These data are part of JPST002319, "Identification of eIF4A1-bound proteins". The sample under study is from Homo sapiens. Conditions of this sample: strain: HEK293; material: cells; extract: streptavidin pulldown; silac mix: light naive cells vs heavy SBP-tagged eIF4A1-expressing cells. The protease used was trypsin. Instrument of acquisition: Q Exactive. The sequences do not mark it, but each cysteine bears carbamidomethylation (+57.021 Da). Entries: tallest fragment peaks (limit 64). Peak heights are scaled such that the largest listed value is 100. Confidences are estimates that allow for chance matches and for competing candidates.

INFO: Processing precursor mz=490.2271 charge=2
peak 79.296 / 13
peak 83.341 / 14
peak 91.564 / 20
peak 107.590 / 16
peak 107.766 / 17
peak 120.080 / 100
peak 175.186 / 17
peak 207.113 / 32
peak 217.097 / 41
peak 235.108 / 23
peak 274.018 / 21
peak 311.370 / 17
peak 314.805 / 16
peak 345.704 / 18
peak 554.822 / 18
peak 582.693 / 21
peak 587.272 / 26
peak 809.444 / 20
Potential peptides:
1) FSASSGGGGSR[Label:13C(6)15N(4)] 60%
Labelled peaks: y7+ = 587.272, b2+ = 235.108, b2-H2O+ = 217.097, a2+ = 207.113, Imm-F = 120.080